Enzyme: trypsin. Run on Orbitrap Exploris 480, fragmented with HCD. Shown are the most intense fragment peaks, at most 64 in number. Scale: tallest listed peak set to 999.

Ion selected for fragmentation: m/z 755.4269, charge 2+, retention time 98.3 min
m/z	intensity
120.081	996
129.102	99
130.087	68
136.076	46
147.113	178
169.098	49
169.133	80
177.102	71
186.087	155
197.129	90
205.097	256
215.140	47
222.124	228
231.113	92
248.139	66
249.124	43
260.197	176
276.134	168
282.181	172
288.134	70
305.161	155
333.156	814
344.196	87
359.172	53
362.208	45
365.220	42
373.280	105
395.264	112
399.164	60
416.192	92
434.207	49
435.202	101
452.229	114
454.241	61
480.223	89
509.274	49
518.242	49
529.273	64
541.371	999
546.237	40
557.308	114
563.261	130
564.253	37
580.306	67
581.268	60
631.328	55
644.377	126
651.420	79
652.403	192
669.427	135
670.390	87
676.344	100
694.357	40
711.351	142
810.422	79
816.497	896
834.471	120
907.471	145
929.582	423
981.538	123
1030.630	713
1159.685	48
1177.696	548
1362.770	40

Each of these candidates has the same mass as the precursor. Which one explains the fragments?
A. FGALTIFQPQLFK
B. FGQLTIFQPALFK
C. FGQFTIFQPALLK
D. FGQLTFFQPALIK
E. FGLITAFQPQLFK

C
Matched b and y ions: 4 for A, 5 for B, 15 for C, 11 for D and 3 for E.

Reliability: very high, 99%
What each peak is: 120.08 (Imm-F), 129.10 (y1-18), 130.09 (y1-17), 147.11 (y1), 169.10 (int. PA), 177.10 (a2), 186.09 (int. GQ), 197.13 (int. TI-18), 205.10 (b2), 215.14 (int. TI), 231.11 (int. FT-18), 248.14 (int. QF-28), 249.12 (int. FT), 260.20 (y2), 276.13 (int. QF), 282.18 (int. PAL), 305.16 (a3), 333.16 (b3), 344.20 (int. FTI-18), 362.21 (int. FTI), 373.28 (y3), 395.26 (int. PALL), 452.23 (a4), 480.22 (b4), 509.27 (int. FTIF), 541.37 (y5), 563.26 (b5-18), 581.27 (b5), 644.38 (y11-18^2+), 652.40 (y6-17), 669.43 (y6), 676.34 (b6-18), 694.36 (b6), 816.50 (y7), 929.58 (y8), 1030.63 (y9), 1159.69 (y10-18), 1177.70 (y10), 1362.77 (y12)